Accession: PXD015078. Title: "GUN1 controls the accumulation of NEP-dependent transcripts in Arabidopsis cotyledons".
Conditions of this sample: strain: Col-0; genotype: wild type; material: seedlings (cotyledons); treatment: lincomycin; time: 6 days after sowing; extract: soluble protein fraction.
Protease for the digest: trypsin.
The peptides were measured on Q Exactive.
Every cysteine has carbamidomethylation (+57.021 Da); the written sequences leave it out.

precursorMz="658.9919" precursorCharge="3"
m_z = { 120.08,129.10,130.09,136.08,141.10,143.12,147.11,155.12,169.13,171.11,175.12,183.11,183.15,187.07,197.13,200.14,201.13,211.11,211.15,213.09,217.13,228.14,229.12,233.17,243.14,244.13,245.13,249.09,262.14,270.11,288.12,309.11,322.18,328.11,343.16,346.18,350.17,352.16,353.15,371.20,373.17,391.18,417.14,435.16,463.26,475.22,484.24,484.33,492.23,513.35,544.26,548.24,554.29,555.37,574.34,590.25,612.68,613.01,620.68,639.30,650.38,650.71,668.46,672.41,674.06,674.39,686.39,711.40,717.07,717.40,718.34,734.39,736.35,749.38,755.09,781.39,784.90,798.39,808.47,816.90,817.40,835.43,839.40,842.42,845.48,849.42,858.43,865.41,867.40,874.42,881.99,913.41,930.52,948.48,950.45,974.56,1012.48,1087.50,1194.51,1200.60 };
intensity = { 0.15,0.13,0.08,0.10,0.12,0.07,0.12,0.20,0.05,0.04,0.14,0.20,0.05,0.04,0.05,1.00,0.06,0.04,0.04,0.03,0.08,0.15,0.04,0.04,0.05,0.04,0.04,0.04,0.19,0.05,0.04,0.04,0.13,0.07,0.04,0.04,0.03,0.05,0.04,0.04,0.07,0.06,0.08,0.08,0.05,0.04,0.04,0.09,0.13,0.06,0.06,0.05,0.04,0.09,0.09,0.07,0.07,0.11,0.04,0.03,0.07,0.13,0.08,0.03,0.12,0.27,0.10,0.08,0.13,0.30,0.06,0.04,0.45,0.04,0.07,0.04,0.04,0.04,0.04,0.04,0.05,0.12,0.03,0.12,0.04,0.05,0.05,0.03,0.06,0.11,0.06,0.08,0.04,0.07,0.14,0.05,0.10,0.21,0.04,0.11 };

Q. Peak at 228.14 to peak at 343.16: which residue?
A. Taking the difference yields 115.02, in agreement with aspartate (D), residue mass 115.03.

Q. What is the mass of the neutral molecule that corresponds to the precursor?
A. The expression (m/z − 1.00728) × 3 evaluates to 1973.954 Da.

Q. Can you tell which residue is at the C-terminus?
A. Residue: lysine (K).

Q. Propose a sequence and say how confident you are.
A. NIDATM[+15.9949]ILHDVPFTEDK
Probability: 0.99

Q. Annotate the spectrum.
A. immonium F (120.08); y1-H2O (129.10); y1-NH3 (130.09); y1 (147.11); a2 (200.14); b2-NH3 (211.11); b2 (228.14); y2-H2O (244.13); y2 (262.14); int. DAT-H2O (270.11); int. DAT (288.12); b3 (343.16); int. PFT (346.18); int. HDV (352.16); y3-H2O (373.17); y3 (391.18); int. DATM[+15.9949] (435.16); int. PFTE (475.22); y4 (492.23); y9 2+ (544.26); int. PFTED (590.25); y5 (639.30); y6 (736.35); y13-CH4SO 2+ (749.38); y13 2+ (781.39); y14-CH4SO 2+ (784.90); y14 2+ (816.90); y14 2+ iso1 (817.40); y7 (835.43); y15-CH4SO 2+ (842.42); y15-H2O 2+ (865.41); y15 2+ (874.42); y8 (950.45); y9 (1087.50); y10 (1200.60)

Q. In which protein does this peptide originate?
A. 4-hydroxy-3-methylbut-2-en-1-yl diphosphate synthase (ferredoxin), chloroplastic (ISPG, F4K0E8), residues 535 to 551 (not unique: other genes encoding it, 2).

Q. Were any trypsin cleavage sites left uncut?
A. Zero.

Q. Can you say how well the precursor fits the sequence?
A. Theoretical m/z 658.9874; mass error +6.8 ppm.

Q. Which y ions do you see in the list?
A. y1, y2, y3, y4, y5, y6, y7, y8, y9, y10, y13, y14 and y15.